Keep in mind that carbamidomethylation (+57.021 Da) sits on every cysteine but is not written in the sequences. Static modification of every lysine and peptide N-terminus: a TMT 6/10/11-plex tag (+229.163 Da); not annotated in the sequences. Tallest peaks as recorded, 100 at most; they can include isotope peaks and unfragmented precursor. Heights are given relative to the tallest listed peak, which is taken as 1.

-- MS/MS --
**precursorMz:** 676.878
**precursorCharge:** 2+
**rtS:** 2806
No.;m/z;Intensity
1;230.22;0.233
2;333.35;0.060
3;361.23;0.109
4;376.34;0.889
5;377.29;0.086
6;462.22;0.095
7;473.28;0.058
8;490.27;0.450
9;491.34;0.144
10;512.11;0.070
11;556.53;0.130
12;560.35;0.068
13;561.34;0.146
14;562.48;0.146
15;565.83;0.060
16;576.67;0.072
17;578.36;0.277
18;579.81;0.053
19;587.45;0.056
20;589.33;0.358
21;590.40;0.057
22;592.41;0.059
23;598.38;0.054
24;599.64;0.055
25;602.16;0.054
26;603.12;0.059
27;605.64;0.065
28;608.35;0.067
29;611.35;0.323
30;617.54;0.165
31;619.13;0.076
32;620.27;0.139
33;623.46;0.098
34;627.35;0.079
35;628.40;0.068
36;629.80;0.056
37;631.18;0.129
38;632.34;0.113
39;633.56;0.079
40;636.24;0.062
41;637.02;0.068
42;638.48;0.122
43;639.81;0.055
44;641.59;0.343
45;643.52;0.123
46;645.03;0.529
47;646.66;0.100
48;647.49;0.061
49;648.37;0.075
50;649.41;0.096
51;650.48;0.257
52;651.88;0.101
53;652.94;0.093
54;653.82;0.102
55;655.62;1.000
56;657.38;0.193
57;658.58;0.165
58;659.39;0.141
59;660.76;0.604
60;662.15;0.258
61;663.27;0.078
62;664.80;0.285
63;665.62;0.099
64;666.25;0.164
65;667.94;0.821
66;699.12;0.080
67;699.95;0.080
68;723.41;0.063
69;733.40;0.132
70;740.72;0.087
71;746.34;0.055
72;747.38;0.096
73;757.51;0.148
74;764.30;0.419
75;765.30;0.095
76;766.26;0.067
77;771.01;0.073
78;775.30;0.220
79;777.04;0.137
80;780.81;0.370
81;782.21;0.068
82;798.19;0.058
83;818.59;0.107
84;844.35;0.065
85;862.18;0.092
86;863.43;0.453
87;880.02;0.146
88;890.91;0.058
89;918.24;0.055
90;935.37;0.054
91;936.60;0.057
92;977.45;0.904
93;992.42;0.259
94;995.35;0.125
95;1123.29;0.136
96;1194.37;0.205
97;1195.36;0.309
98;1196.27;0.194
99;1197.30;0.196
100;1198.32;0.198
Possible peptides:
  MEVSVSDK 0.99
Mods: only the fixed ones
Chemical formula: C52[13C]8H103N11[15N]2O19S
Monoisotopic mass: 1351.7423 Da
Bonds covered: 5 of 7
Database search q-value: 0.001
Observed mass: 1351.741 Da
Stretches of unproven order: S4-V5, S6-D7
Interpreted peaks:
mz,ion
376.34,y1
578.36,y3
764.30,y5
863.43,y6
992.42,y7
361.23,b1
490.27,b2
589.33,b3
775.30,b5
977.45,b7
560.35,y3-18
746.34,y5-18
757.51,b5-18
844.35,b6-18
333.35,a1
462.22,a2
561.34,a3
648.37,a4
747.38,y5-17 or a5
667.94,prec-18(2+)
377.29,y1 M+1
590.40,b3 M+1
765.30,y5 M+1

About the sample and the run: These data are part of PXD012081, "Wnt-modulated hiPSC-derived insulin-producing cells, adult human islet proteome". The sample comes from Homo sapiens. Protein cleavage by trypsin. MS instrument: Orbitrap Fusion | fragmentation: CID. Fragments were measured at unit resolution, so match them within 0.5 m/z.